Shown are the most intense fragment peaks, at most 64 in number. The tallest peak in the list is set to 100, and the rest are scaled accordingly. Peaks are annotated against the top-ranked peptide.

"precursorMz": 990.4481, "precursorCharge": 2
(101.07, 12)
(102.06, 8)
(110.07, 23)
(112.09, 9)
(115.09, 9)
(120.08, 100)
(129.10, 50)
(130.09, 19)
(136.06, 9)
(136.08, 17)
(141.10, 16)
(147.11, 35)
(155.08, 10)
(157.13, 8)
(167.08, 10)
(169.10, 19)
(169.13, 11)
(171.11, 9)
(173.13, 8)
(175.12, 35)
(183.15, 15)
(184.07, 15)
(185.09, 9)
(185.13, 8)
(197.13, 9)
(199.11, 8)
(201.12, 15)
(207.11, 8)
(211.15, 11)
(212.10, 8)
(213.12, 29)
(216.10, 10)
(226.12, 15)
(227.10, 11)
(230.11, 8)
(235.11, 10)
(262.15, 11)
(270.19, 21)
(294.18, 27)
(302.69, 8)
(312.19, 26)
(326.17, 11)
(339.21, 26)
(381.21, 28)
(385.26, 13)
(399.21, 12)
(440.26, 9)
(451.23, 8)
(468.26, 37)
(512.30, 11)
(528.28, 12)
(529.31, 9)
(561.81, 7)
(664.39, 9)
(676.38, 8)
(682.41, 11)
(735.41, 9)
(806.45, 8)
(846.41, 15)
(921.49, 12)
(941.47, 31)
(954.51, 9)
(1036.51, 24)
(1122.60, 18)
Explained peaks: 120.08 imm(F) | 129.10 y1-H2O | 468.26 b4-H3PO4 | 147.11 y1 | 941.47 parent-H3PO4 2+ | 381.21 y3 | 294.18 y2 | 339.21 b3-H3PO4 | 1036.51 b10-H3PO4 | 270.19 b2 | 130.09 y1-NH3 | 846.41 y7 | 921.49 b9-H3PO4 | 528.28 y4 | 326.17 internal EPV | 112.09 imm(R-NH3) | 735.41 b7-H3PO4 | 806.45 b8-H3PO4 | 102.06 imm(E)
Interpretation: RLS(+79.97)EPVAADDFGNFSFK
How sure: high, 99%
Precursor mass error: -0.5 ppm
Intensity explained: 47%
Cleavages seen: 6 of 16
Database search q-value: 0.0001
Protein: non-specific serine/threonine protein kinase (stk-12, Q7S2I4)
Position in protein: 1236-1252
Species: Neurospora crassa
Precursor neutral mass: 1978.882 Da
Stretches of unproven order: R1-L2, S3-D10, F11-N13

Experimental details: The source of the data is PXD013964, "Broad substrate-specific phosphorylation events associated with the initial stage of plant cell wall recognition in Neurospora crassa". Taxon: Neurospora crassa. Sample conditions: strain: FGSC 2489; genotype: wild type; medium: Vogel's salts, pre-grown on 2% sucrose; treatment: D-xylose; dose: 2 mM; time: 2 minute; extract: IMAC phosphopeptide enrichment. Enzymatic digestion was performed using trypsin. Recorded on Q Exactive.